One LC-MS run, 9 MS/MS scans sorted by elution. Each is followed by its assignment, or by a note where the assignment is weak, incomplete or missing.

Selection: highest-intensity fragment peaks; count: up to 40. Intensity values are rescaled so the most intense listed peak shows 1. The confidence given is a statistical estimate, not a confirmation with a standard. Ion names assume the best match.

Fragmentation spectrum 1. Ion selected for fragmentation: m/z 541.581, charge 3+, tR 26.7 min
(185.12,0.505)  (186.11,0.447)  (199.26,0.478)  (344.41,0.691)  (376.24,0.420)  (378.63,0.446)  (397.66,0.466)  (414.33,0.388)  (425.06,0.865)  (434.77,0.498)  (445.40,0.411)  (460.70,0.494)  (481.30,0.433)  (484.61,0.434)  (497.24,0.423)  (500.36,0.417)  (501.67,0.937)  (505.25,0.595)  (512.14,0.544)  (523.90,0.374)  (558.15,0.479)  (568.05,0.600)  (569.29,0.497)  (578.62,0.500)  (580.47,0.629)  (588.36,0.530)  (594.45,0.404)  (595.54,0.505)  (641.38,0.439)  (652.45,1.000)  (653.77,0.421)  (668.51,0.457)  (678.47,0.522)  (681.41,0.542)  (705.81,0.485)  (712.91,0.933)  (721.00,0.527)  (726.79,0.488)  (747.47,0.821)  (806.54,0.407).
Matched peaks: none made
Plausible peptides: no reliable match

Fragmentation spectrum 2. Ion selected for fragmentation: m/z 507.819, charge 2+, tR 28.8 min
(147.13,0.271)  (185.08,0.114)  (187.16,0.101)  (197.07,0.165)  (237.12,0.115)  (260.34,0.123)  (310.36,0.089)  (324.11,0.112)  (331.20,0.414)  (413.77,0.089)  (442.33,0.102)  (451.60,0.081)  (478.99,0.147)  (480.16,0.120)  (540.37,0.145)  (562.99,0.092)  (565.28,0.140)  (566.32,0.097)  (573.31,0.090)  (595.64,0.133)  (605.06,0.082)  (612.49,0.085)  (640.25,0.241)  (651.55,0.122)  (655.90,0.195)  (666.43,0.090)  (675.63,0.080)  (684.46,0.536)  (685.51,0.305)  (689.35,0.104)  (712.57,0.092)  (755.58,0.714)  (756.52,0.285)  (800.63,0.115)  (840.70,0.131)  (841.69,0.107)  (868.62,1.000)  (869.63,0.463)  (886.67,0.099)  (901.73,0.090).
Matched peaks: 147.13: y1 | 260.34: y2 | 331.20: y3 | 573.31: y5 | 800.63: y7 | 901.73: y8 | 451.60: y8^2+ | 442.33: b4 | 684.46: b6 | 755.58: b7 | 868.62: b8 | 712.57: y6-NH3 | 666.43: b6-H2O | 187.16: a2 | 685.51: b6 13C | 756.52: b7 13C | 869.63: b8 13C
Plausible peptides:
* LTARLEALK	0.90

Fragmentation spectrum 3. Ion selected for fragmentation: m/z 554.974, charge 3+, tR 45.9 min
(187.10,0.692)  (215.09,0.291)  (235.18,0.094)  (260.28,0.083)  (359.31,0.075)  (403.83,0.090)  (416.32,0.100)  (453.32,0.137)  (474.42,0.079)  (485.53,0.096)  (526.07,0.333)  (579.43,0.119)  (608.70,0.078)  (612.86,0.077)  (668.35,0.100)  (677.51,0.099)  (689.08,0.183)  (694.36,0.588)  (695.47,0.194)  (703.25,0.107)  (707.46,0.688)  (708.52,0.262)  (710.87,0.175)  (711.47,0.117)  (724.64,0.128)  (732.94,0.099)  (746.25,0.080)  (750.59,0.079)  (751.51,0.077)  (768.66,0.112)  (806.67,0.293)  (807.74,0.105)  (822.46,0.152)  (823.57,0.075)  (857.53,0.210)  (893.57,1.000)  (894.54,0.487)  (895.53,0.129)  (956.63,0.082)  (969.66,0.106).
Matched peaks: none made
Plausible peptides: unassigned

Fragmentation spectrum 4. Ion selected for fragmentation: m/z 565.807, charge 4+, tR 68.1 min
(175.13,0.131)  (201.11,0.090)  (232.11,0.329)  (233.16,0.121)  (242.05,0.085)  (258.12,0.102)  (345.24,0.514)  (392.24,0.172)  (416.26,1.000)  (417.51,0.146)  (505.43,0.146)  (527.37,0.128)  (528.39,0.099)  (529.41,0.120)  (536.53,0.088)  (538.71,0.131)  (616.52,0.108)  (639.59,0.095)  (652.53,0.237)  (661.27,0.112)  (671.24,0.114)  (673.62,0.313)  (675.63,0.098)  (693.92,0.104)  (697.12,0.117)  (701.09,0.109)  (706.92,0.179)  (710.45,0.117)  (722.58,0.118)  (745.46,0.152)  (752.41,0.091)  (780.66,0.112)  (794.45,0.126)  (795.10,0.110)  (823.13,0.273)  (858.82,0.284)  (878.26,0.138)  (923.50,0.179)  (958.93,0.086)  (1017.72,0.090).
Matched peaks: 175.13: y1 | 232.11: y2 | 345.24: y3 | 416.26: y4 | 706.92: y20^3+ | 242.05: b3 | 794.45: b15^2+ | 823.13: b16^2+ | 858.82: b17^2+ | 673.62: y19^3+ or y7
Plausible peptides:
* AAVTGFWGKVKVDEVGAEALGR	0.90

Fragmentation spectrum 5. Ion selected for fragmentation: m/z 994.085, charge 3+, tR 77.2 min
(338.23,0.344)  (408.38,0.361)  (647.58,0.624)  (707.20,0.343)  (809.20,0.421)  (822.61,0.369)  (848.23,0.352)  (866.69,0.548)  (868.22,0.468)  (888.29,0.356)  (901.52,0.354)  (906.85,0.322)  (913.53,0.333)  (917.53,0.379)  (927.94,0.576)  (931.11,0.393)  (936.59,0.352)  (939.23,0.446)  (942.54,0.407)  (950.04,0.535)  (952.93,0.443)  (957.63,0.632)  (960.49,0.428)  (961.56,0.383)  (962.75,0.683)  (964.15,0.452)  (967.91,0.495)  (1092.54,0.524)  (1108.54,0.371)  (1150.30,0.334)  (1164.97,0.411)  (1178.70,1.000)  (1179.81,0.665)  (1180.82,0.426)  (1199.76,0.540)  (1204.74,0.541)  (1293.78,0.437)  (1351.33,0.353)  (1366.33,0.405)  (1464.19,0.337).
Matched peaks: none made
Plausible peptides: unassigned

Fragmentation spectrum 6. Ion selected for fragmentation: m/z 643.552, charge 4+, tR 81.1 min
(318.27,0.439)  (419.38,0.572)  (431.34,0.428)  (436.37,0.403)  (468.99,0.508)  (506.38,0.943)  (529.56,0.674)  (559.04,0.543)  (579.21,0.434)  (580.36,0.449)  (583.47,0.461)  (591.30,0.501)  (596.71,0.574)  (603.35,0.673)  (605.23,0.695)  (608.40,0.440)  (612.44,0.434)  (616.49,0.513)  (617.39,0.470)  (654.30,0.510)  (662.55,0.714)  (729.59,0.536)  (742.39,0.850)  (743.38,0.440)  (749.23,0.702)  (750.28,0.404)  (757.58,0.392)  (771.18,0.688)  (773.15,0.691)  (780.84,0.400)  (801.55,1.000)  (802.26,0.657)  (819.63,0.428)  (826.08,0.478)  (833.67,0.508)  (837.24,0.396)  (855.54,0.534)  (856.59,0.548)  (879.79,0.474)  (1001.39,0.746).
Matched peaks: none made
Plausible peptides: no confident match

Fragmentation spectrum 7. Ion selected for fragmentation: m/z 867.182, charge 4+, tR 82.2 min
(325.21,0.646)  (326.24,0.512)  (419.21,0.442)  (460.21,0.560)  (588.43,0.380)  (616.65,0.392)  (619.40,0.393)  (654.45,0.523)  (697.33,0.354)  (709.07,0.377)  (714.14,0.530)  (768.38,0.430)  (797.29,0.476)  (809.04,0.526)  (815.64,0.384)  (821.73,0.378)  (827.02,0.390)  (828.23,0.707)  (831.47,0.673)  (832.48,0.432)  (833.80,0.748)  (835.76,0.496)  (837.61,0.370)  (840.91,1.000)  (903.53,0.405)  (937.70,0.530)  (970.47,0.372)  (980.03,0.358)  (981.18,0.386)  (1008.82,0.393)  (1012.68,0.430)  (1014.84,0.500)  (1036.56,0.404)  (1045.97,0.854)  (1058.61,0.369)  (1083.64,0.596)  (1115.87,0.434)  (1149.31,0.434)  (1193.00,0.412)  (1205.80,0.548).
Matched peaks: none made
Plausible peptides: unknown

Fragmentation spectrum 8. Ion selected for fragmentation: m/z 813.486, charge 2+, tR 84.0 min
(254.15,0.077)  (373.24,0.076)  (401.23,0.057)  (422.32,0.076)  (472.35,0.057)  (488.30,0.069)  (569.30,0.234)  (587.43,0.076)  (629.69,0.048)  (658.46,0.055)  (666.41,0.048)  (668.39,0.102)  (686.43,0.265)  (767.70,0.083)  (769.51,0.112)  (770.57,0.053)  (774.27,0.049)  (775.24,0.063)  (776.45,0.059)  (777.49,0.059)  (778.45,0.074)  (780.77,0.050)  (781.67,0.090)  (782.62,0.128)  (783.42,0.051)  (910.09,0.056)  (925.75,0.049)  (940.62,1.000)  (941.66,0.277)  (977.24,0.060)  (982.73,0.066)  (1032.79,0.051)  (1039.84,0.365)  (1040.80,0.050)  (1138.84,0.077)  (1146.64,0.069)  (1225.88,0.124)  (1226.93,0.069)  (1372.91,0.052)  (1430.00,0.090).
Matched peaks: none made
Plausible peptides: no reliable match

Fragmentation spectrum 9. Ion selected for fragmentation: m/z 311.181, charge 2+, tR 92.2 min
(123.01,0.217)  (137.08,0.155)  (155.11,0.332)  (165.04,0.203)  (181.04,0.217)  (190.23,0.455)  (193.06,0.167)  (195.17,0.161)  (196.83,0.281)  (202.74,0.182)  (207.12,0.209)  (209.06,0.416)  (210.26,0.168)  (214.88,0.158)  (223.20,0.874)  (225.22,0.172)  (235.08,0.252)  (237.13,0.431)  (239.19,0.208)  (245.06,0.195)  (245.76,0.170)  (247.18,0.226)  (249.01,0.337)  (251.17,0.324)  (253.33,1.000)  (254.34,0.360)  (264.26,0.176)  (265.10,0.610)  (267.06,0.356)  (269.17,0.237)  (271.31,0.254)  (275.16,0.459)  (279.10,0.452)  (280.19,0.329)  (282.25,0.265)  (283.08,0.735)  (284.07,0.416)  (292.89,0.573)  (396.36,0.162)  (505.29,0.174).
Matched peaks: none made
Plausible peptides: none found

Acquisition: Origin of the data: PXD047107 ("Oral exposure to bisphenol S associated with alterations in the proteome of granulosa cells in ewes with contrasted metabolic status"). The sample is from Ovis aries. The study examines how chronic oral bisphenol S exposure (0 or 50 µg/kg/day) affects the granulosa cell proteome of ewes on restricted or well-fed diets, in a 2x2 design with 4 pooled biological replicates per group. Granulosa cells lysed in SDS buffer; 50 µg protein run on SDS-PAGE, cut into 4 strips, in-gel reduced, alkylated, trypsin digested, C18 cleaned; nanoLC (C18, 90 min gradient) on LTQ Orbitrap Velos Pro, positive DDA top-20 CID. Sample details: strain: Ile-de-France; material: granulosa cells from preovulatory follicles; fraction: gel band 4. Peptides were produced with trypsin as the protease. Measured on LTQ Orbitrap Velos. Fragment m/z values are accurate only to about 0.5.